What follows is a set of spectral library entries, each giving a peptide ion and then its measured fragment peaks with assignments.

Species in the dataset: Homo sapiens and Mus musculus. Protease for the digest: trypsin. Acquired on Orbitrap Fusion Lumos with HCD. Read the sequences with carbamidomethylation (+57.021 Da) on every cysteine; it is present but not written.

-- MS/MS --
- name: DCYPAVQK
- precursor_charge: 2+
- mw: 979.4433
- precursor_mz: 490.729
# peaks
(147.11;70) = y1 / (159.08;68) / (160.04;33) / (169.10;51) = internal PA / (178.05;79) /
(178.28;28) / (185.06;21) / (201.12;14) / (210.03;41) / (213.09;27) /
(228.13;31) = internal VQ / (234.05;37) / (235.14;156) / (239.15;20) / (240.13;31) /
(242.01;38) / (248.07;131) = a2 / (257.16;80) = y2-H2O / (258.14;126) = y2-NH3 / (259.04;115) /
(261.12;16) = internal YP / (262.06;50) / (263.14;26) / (268.17;82) = internal PAV / (270.11;24) /
(271.67;39) = y5++ / (275.17;135) = y2 / (276.06;566) = b2 / (285.09;15) / (294.03;91) /
(296.11;49) / (302.11;20) / (327.13;27) / (332.16;39) = internal YPA / (348.12;126) /
(359.14;36) / (368.23;21) / (374.24;127) = y3 / (393.12;18) / (396.22;114) = internal PAVQ /
(403.23;31) / (414.23;31) / (427.71;15) / (431.23;41) = internal YPAV / (439.13;28) = b3 /
(445.28;89) = y4 / (448.26;23) / (462.20;18) / (524.32;25) / (525.30;27) = y5-NH3 /
(542.33;999) = y5 / (542.58;79) / (542.91;69) / (543.25;34) / (559.29;45) /
(603.35;25) / (638.36;15) / (687.38;53) / (688.37;23) = y6-NH3 / (705.39;627) = y6 /
(718.37;182) / (740.81;15) / (817.44;51) / (875.41;22)
Estimated confidence: secure, 99%

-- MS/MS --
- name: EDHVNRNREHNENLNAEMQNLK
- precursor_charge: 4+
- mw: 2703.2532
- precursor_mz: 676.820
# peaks
(147.11;195) = y1 / (178.28;170) / (240.13;255) / (243.13;97) / (262.14;536) /
(287.14;216) / (358.16;231) / (373.17;192) / (374.24;118) = y3 / (379.23;162) /
(379.48;90) / (391.18;320) / (416.19;125) / (419.58;74) / (429.72;78) /
(433.92;999) / (485.27;84) = y4-NH3 / (502.30;162) = y4 / (504.27;334) / (504.89;88) /
(505.30;108) / (510.90;96) = b12+++ / (511.23;112) = b12+++ M+1 / (512.80;129) / (526.80;245) /
(539.91;72) / (542.91;151) / (543.24;253) / (548.91;300) = b13+++ / (563.32;105) /
(586.32;94) / (586.61;106) = b14+++ / (618.31;107) / (618.95;133) / (624.62;112) = b15+++ /
(624.96;221) = b15+++ M+1 / (633.34;591) = y5 / (648.30;73) = b16+++ / (648.63;101) = b16+++ M+1 / (659.31;119) /
(667.84;365) / (701.33;107) = b11++ / (762.38;444) = y6 / (765.84;155) = b12++ / (803.43;106) /
(813.86;76) = b13-H2O++ / (814.36;131) = b13-H2O++ M+1 / (822.86;624) = b13++ / (833.42;457) = y7 / (865.41;111) /
(865.91;156) / (879.41;196) = b14++ / (879.91;279) = b14++ M+1 / (928.42;83) / (930.44;119) = y8-NH3 /
(931.46;97) / (932.47;138) / (936.43;138) = b15++ / (936.93;202) = b15++ M+1 / (947.46;409) = y8 /
(958.44;100) / (972.45;76) / (1094.53;85) / (1095.54;306)
Estimated confidence: secure, 99%

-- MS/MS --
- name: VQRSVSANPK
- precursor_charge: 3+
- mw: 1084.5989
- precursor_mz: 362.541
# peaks
(147.11;435) = y1 / (147.98;138) / (147.99;176) / (148.00;323) / (148.01;133) /
(148.02;87) / (150.08;98) / (156.08;239) / (178.28;454) / (186.02;72) /
(187.14;140) / (195.10;76) / (199.11;66) / (216.13;536) / (226.15;273) = y2-H2O /
(227.14;101) = y2-NH3 / (234.15;87) / (244.17;999) = y2 / (271.67;210) / (275.13;220) /
(275.21;91) / (284.17;103) / (296.16;77) / (334.02;500) / (336.60;80) /
(341.18;119) = y3-NH3 / (342.20;77) / (347.50;107) / (348.15;87) / (358.21;109) = y3 /
(369.22;95) / (372.20;65) = internal QRS / (377.23;144) / (381.69;276) / (384.24;74) = b3 /
(390.98;89) / (394.17;81) / (406.75;69) / (417.21;238) / (427.88;147) /
(429.74;99) = y8++ / (433.88;657) / (434.54;79) / (443.27;214) = a4 / (471.27;236) = b4 /
(472.73;220) / (480.29;118) / (481.73;98) / (485.26;283) = y9-NH3++ / (493.77;553) = y9++ /
(497.32;226) / (503.33;65) / (516.28;380) = y5 / (520.74;70) / (521.24;116) /
(530.24;257) / (538.75;234) / (601.34;77) / (629.34;145) / (698.36;80) /
(702.38;67) = y7 / (715.38;106) / (726.35;259) / (743.38;536)
Estimated confidence: secure, 99%

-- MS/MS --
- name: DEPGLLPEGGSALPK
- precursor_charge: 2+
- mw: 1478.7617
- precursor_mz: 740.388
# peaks
(147.11;30) = y1 / (155.08;63) = internal PG / (157.13;71) = internal AL-CO / (172.11;26) / (178.27;23) /
(178.28;41) / (185.13;28) = internal AL / (217.08;47) = a2 / (240.17;47) / (243.13;16) /
(244.17;110) = y2 / (245.08;40) = b2 / (268.17;295) = internal PGL / (285.19;23) / (286.18;16) /
(333.19;16) / (337.19;32) / (351.20;30) / (353.26;117) / (357.25;21) = y3 /
(379.20;16) / (381.14;17) = b4-H2O / (381.25;178) = internal PGLL / (383.19;15) / (386.20;15) /
(399.15;68) = b4 / (428.23;27) = y9++ / (450.27;56) / (478.27;25) / (481.20;18) /
(484.24;43) = a5 / (494.23;27) = b5-H2O / (499.21;31) = internal PEGGSA / (512.24;120) = b5 / (584.30;43) /
(594.29;36) / (597.33;23) = a6 / (612.30;120) / (618.35;304) = y13++ / (625.32;68) = b6 /
(629.36;36) = y7 / (673.83;18) / (702.83;54) / (707.38;15) / (725.38;28) /
(758.40;15) = y8 / (766.90;15) / (823.43;22) / (837.45;22) = y9-H2O / (855.46;999) = y9 /
(879.45;16) / (882.41;18) / (931.47;22) / (931.97;39) / (934.45;21) /
(967.49;19) / (968.54;256) = y10 / (992.54;52) / (1017.51;53) / (1047.53;39) /
(1081.63;31) = y11 / (1138.65;49) = y12 / (1175.62;15) / (1235.70;57) = y13
Estimated confidence: secure, 99%

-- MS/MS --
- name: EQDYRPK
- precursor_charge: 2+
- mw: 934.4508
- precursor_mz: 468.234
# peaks
(147.08;49) / (147.11;123) = y1 / (148.67;23) / (156.08;50) / (178.28;227) /
(187.11;63) / (195.08;51) / (201.44;23) / (212.10;167) / (223.07;44) /
(226.15;57) = y2-H2O / (227.14;31) = y2-NH3 / (234.14;45) / (240.10;398) = b2-H2O / (241.08;33) = b2-NH3 /
(244.17;260) = y2 / (254.16;31) = internal RP / (258.11;37) = b2 / (282.17;115) = y4++ / (303.14;52) /
(320.17;37) = internal YR / (322.11;23) / (335.17;49) / (338.10;119) / (339.68;33) = y5++ /
(354.71;196) / (355.12;198) = b3-H2O / (383.24;33) = y3-NH3 / (394.71;59) = y6-H2O++ / (395.20;150) = y6-NH3++ /
(400.27;238) = y3 / (403.19;105) / (403.71;25) = y6++ / (430.22;28) / (435.20;80) = internal DYR /
(435.23;74) / (441.71;34) / (450.71;256) / (455.22;51) / (459.23;692) = p-H2O++ /
(472.25;52) / (473.17;33) / (546.23;40) / (546.30;31) = y4-NH3 / (550.26;74) /
(563.33;658) = y4 / (601.30;41) / (630.32;27) / (657.26;129) / (658.31;133) /
(660.35;71) = y5-H2O / (661.34;46) / (674.29;200) = b5-H2O / (678.30;25) / (678.36;999) = y5 /
(692.30;57) = b5 / (720.37;26) / (761.36;114) / (772.33;36) / (789.36;148) /
(806.42;41) = y6 / (807.37;31) / (816.41;23) / (891.68;23)
Estimated confidence: secure, 99%

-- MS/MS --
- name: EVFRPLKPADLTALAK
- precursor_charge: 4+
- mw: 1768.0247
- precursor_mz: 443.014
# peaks
(141.10;140) = internal PA-CO / (145.10;96) = internal TA-CO / (147.11;419) = y1 / (157.13;193) = internal AL-CO / (169.10;153) = internal PA /
(173.09;96) = internal TA / (183.11;448) / (183.15;76) / (185.13;152) = internal AL / (200.14;128) = y2-H2O /
(201.12;335) = a2 / (218.15;801) = y2 / (252.16;82) = y5++ / (257.64;75) = b4-H2O++ / (284.12;639) = internal PAD /
(286.18;114) = internal LTA / (287.15;160) / (304.18;108) = internal FR / (331.23;593) = y3 / (369.21;80) /
(389.73;69) / (397.21;122) = internal PADL / (402.27;984) = y4 / (412.22;164) = internal KPAD / (434.01;101) /
(434.26;115) / (441.26;74) = y9-H2O++ / (450.26;164) = y9++ / (463.27;71) / (465.29;106) = y13+++ /
(465.62;108) = y13+++ M+1 / (503.32;596) = y5 / (510.80;155) = b9-H2O++ / (514.28;375) = b4-H2O / (514.31;274) = y10++ /
(525.30;106) / (528.29;75) / (530.34;109) / (532.32;71) / (547.66;66) /
(547.99;87) / (549.81;115) / (559.31;83) / (563.81;176) / (568.32;999) = b10-H2O++ /
(606.35;73) / (610.86;177) = y12-NH3++ / (611.36;190) = y12-NH3++ M+1 / (616.40;79) = y6 / (622.36;99) = internal PLKPAD /
(624.86;223) = b11-H2O++ / (642.41;183) / (666.38;78) / (666.88;82) / (696.42;175) /
(724.41;593) = b6-H2O / (731.43;99) = y7 / (741.44;255) / (802.47;79) = y8 / (852.51;550) = b7-H2O /
(899.52;188) = y9 / (965.59;103) / (967.54;85) / (1080.62;77)
Estimated confidence: secure, 99%